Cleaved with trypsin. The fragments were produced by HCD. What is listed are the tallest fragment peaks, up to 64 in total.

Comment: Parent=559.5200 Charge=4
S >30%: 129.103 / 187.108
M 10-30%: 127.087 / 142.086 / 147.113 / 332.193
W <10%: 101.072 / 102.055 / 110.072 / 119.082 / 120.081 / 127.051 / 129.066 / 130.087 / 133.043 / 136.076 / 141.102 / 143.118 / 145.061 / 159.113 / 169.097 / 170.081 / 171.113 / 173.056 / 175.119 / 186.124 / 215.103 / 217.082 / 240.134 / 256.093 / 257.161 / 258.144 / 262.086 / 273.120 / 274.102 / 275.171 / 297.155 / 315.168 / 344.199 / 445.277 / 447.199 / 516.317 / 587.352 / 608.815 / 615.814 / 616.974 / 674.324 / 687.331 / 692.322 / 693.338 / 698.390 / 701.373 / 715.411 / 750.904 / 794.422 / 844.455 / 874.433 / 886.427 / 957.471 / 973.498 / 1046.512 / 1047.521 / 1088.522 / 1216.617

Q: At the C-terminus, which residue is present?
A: K (lysine).

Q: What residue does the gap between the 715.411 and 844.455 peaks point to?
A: The distance between the peaks is 129.044, which fits the residue mass of glutamate (E), 129.043.

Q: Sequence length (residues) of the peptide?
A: Its length is 21 residues.

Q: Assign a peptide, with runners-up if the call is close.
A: DVGDTC(+57.02)SVGKKDEEQAALGQK, 0.99

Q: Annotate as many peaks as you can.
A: 187.108 -> a2+, 129.103 -> y1-H2O+, 332.193 -> y3+, 147.113 -> y1+, 130.087 -> y1-NH3+, 587.352 -> y6+, 143.118 -> internal LG-CO, 445.277 -> y4+, 215.103 -> b2+, 186.124 -> internal GK, 794.422 -> y15++, 133.043 -> immonium C(cam), 516.317 -> y5+, 701.373 -> y13++, 101.072 -> immonium Q, 1088.522 -> y10+, 258.144 -> y2-NH3+, 874.433 -> y16++, 173.056 -> internal GD, 262.086 -> internal TC(+57.02), 674.324 -> y19+++, 274.102 -> internal GDT, 715.411 -> y7+, 698.390 -> y7-NH3+, 102.055 -> immonium E, 750.904 -> y14++, 217.082 -> internal DT, 844.455 -> y8+, 1216.617 -> y11+, 256.093 -> internal GDT-H2O, 257.161 -> y2-H2O+, 973.498 -> y9+, 145.061 -> internal GD-CO, 616.974 -> y17+++, 171.113 -> internal LG, 608.815 -> y11++, 315.168 -> y3-NH3+, 275.171 -> y2+

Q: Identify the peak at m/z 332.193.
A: The ion y3+ accounts for m/z 332.193: the last 3 residues (GQK), charge 1+.

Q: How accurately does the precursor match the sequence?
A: The theoretical value, m/z 559.5194, yields a relative error of +1.1 ppm.

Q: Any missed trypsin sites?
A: After K10 and K11; 2 in total.